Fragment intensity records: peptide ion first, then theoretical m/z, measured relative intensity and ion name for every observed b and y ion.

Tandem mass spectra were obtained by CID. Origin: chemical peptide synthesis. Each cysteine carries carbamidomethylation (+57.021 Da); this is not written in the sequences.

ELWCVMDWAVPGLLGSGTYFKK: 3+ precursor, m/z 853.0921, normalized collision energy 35
429.213  2 <b3>;
589.244  2 <b4>;
634.356  19 <y12++>;
683.890  7 <y13++>;
688.312  4 <b5>;
719.409  9 <y14++>;
812.448  10 <y15++>;
819.353  2 <b6>;
830.441  2 <y7>;
869.962  23 <y16++>;
887.462  2 <y8>;
934.380  1 <b7>;
935.482  100 <y17++>;
985.016  53 <y18++>;
1065.031  57 <y19++>;
1158.071  25 <y20++>;
1214.613  1 <y21++>;
1267.704  5 <y12>;
1290.565  2 <b10>

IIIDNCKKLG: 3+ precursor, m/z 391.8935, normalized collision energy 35
227.175  28 <b2>;
360.197  11 <y6++>;
417.711  9 <y7++>;
474.253  100 <y8++>;
530.795  61 <y9++>

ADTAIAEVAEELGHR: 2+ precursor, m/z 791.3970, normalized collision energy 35
288.119  5 <b3>;
312.178  7 <y2>;
359.156  9 <b4>;
369.199  21 <y3>;
455.741  1 <y8++>;
472.240  12 <b5>;
482.283  19 <y4>;
520.262  1 <y9++>;
543.277  9 <b6>;
555.781  7 <y10++>;
611.326  24 <y5>;
612.323  18 <y11++>;
647.841  7 <y12++>;
672.320  18 <b7>;
698.365  36 <y13++>;
740.369  42 <y6>;
755.878  5 <y14++>;
771.388  19 <b8>;
811.406  83 <y7>;
842.425  9 <b9>;
910.474  57 <y8>;
971.468  5 <b10>;
1039.517  56 <y9>;
1100.511  10 <b11>;
1110.554  100 <y10>;
1213.595  6 <b12>;
1223.638  16 <y11>;
1270.616  3 <b13>;
1294.675  2 <y12>;
1407.675  10 <b14>

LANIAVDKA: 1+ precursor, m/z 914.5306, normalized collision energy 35
299.171  17 <b3>;
333.177  5 <y3>;
412.255  20 <b4>;
432.245  20 <y4>;
483.293  55 <b5>;
503.282  37 <y5>;
582.361  100 <b6>;
616.366  16 <y6>;
697.388  85 <b7>;
730.409  24 <y7>;
801.446  6 <y8>;
825.483  89 <b8>

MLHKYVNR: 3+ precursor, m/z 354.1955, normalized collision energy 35
175.119  2 <y1>;
245.132  5 <b2>;
276.150  7 <y4++>;
289.162  4 <y2>;
337.178  3 <b5++>;
340.198  8 <y5++>;
382.191  2 <b3>;
386.712  2 <b6++>;
388.230  6 <y3>;
408.727  100 <y6++>;
443.734  2 <b7++>;
465.269  60 <y7++>;
510.286  2 <b4>;
551.294  7 <y4>;
679.389  5 <y5>

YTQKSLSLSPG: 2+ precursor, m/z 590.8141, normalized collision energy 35
173.092  16 <y2>;
260.124  24 <y3>;
265.118  2 <b2>;
373.208  2 <y4>;
393.177  3 <b3>;
458.759  3 <y9++>;
460.240  10 <y5>;
461.256  4 <b8++>;
504.772  4 <b9++>;
509.282  4 <y10++>;
521.272  5 <b4>;
553.298  7 <b10++>;
573.324  22 <y6>;
608.304  2 <b5>;
660.356  4 <y7>;
721.388  21 <b6>;
788.451  6 <y8>;
808.420  6 <b7>;
916.510  7 <y9>;
921.504  48 <b8>;
1008.536  100 <b9>

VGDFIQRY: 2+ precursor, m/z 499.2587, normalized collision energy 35
157.097  6 <b2>;
182.081  11 <y1>;
272.124  23 <b3>;
338.182  36 <y2>;
363.700  2 <y5++>;
408.722  22 <b7++>;
419.193  19 <b4>;
421.214  6 <y6++>;
449.725  4 <y7++>;
466.241  100 <y3>;
532.277  30 <b5>;
579.325  66 <y4>;
660.335  11 <b6>;
726.393  31 <y5>;
816.436  19 <b7>;
841.420  26 <y6>;
898.442  22 <y7>

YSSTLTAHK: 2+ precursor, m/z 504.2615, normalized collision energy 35
147.113  4 <y1>;
251.103  29 <b2>;
284.172  11 <y2>;
338.135  4 <b3>;
355.209  11 <y3>;
379.214  40 <y7++>;
422.730  44 <y8++>;
431.209  7 <b8++>;
439.182  9 <b4>;
456.257  40 <y4>;
552.266  7 <b5>;
569.341  33 <y5>;
653.314  4 <b6>;
670.388  60 <y6>;
757.420  100 <y7>;
844.452  33 <y8>;
861.410  29 <b8>

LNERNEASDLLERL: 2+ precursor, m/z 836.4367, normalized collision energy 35
288.203  4 <y2>;
417.246  1 <y3>;
513.278  4 <b4>;
515.233  1 <b9++>;
530.330  12 <y4>;
571.775  1 <b10++>;
627.321  3 <b5>;
628.318  2 <b11++>;
643.414  50 <y5>;
658.352  21 <y11++>;
692.839  3 <b12++>;
722.873  3 <y12++>;
756.363  13 <b6>;
758.441  6 <y6>;
770.889  21 <b13++>;
779.895  100 <y13++>;
827.401  11 <b7>;
845.473  4 <y7>;
914.433  3 <b8>;
916.510  14 <y8>;
1029.460  56 <b9>;
1045.552  4 <y9>;
1142.544  7 <b10>;
1159.595  8 <y10>;
1255.628  6 <b11>;
1384.670  10 <b12>

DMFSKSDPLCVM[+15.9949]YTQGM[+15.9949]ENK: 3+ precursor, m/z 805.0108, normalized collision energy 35
247.075  3 <b2>;
261.156  6 <y2>;
297.631  1 <y5++>;
348.655  6 <b6++>;
361.661  2 <y6++>;
390.198  17 <y3>;
394.143  7 <b3>;
406.168  2 <b7++>;
412.184  3 <y7++>;
454.695  2 <b8++>;
481.175  10 <b4>;
493.716  9 <y8++>;
511.237  7 <b9++>;
537.234  16 <y4>;
567.234  20 <y9++>;
591.252  33 <b10++>;
594.255  73 <y5>;
609.270  8 <b5>;
616.768  29 <y10++>;
640.786  24 <b11++>;
696.783  41 <y11++>;
714.304  80 <b12++>;
722.314  54 <y6>;
753.325  9 <y12++>;
795.836  100 <b13++>;
811.329  16 <b7>;
823.361  49 <y7>;
846.359  42 <b14++>;
859.365  7 <y14++>;
902.881  9 <y15++>;
908.382  9 <b8>;
910.389  44 <b15++>;
938.899  9 <b16++>;
966.929  7 <y16++>;
986.425  50 <y8>;
1010.445  28 <y17++>;
1012.417  31 <b17++>;
1021.466  42 <b9>;
1076.938  22 <b18++>;
1083.979  54 <y18++>;
1133.460  38 <y9>;
1149.499  3 <y19++>;
1181.497  20 <b10>;
1232.529  11 <y10>;
1280.565  14 <b11>;
1392.559  7 <y11>;
1427.600  11 <b12>;
1691.711  2 <b14>